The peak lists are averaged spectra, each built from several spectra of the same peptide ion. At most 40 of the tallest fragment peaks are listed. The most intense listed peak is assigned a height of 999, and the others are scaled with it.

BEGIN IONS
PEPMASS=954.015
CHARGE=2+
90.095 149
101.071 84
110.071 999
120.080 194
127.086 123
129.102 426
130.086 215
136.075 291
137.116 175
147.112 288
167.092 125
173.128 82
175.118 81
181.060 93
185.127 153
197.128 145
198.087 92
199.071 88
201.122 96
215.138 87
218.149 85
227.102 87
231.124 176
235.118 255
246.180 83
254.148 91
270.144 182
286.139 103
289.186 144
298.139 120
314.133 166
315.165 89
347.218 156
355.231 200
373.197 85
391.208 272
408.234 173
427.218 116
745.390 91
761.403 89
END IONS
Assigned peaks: y1 = 147.112, y2 = 246.180, y7 = 761.403, b3 = 408.234, y1-H2O = 129.102, y1-NH3 = 130.086, b2-NH3 = 254.148, b3-NH3 = 391.208, internal PSE = 314.133, internal PSEI = 427.218, immonium H = 110.071
Candidates: {"VK[+43.0058]HPSEIVNVGDEITVK": "weak, 45%", "[+43.0058]-VKHPSEIVNVGDEITVK": "weak, 45%"}
Protein: Small ribosomal subunit protein bS1 (rpsA, P0AG67) | Position in protein: 228-244 | Taxon: Escherichia coli

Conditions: Organism(s): Escherichia coli. The fragmentation method was HCD.